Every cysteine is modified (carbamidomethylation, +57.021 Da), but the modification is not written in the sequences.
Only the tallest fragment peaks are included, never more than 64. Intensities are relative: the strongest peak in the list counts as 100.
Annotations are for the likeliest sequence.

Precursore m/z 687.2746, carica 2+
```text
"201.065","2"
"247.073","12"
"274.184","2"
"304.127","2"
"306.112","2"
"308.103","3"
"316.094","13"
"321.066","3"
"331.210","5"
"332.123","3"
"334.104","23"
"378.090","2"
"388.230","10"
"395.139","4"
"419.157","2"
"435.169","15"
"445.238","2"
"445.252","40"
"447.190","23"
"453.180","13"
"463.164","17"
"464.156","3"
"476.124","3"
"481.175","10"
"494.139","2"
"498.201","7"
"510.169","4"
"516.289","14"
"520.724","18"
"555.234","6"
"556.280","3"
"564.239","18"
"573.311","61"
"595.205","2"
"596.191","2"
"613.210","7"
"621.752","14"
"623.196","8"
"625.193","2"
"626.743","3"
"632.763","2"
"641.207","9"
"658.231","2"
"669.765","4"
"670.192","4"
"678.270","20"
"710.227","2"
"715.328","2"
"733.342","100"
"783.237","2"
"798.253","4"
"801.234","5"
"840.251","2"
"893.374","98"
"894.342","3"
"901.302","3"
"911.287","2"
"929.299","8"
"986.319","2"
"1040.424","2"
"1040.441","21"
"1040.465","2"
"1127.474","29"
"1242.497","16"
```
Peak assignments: b2 247.073 | y2 274.184 | a3 306.112 | b3-H2O 316.094 | internal CC 321.066 | y3 331.210 | b3 334.104 | internal CCG 378.090 | y4 388.230 | internal SFC 395.139 | y5 445.252 | y9++ 447.190 | a4 453.180 | b4-H2O 463.164 | b4 481.175 | internal DSFC 510.169 | y6 516.289 | y10++ 520.724 | y11-H2O++ 555.234 | y7-NH3 556.280 | y11++ 564.239 | y7 573.311 | a5 613.210 | y12++ 621.752 | b5-H2O 623.196 | b5 641.207 | p-H2O++ 678.270 | y8 733.342 | b6 801.234 | b7-H2O 840.251 | y9 893.374 | a8 901.302 | b8-H2O 911.287 | b8 929.299 | b9 986.319 | y10 1040.441 | y11 1127.474 | y12 1242.497
Putative peptide: MDSFCCGAGGGVR (prob. 0.99)
Mods: only the fixed ones; Calculated mass: 1372.5322 Da; Error: +1.8 ppm; Bonds covered: 11 of 12; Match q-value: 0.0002; Protein match: Dihydromethanophenazine:CoB--CoM heterodisulfide reductase subunit D (NEF87_004857, A0ABY6HYH4); Residues: 366-378; Organism: Candidatus Lokiarchaeum; Neutral mass: 1372.535 Da; Stretches of unproven order: V12-R13

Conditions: Material from Candidatus Lokiarchaeum ossiferum was analysed. Mild formaldehyde crosslinking, detergent lysis, anti-Lokiactin or IgG magnetic-bead IP; on-bead LysC/trypsin digestion, C18 StageTips; nanoLC (Aurora C18, 60 min gradient) on timsTOF HT in DDA-PASEF mode; FragPipe label-free quantification. Conditions of this sample: material: formaldehyde-crosslinked cell lysate; treatment: IgG beads (control); extract: immunoprecipitation, on-bead digest. The peptides result from digestion with trypsin. MS instrument: timsTOF HT.